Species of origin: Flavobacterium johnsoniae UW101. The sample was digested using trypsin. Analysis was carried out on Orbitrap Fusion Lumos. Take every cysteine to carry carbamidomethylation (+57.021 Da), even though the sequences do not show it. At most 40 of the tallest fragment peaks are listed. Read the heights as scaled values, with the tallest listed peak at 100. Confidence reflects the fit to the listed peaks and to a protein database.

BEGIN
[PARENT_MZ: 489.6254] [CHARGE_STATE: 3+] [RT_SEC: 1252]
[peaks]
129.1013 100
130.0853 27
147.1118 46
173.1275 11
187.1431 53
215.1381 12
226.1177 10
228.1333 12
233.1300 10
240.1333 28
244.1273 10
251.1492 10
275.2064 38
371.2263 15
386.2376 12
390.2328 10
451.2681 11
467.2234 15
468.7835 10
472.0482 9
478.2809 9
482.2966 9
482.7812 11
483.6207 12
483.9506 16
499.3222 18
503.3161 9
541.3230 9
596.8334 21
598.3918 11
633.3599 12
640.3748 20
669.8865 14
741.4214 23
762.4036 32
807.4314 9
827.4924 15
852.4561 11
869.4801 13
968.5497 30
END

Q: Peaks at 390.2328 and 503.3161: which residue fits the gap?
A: Taking the difference yields 113.0833, in agreement with leucine or isoleucine (L/I), residue mass 113.0841.

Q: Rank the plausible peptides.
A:
* KGSIIVQTHLDKK | 0.99

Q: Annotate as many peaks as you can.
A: 129.1013 -> y1-H2O | 130.0853 -> y1-NH3 | 147.1118 -> y1 | 228.1333 -> internal VQ | 244.1273 -> internal DK | 251.1492 -> internal HL | 275.2064 -> y2 | 371.2263 -> internal GSII | 386.2376 -> b4 | 390.2328 -> y3 | 467.2234 -> internal THLD | 482.2966 -> b5-NH3 | 482.7812 -> b9 2+ | 483.6207 -> p-H2O 3+ | 483.9506 -> p-NH3 3+ | 499.3222 -> b5 | 503.3161 -> y4 | 541.3230 -> y9 2+ | 596.8334 -> b11 2+ | 598.3918 -> b6 | 640.3748 -> y5 | 669.8865 -> y12 2+ | 741.4214 -> y6 | 827.4924 -> b8 | 852.4561 -> y7-NH3 | 869.4801 -> y7 | 968.5497 -> y8

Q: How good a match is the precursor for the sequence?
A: The calculated m/z is 489.6278, so the error is -5.0 ppm.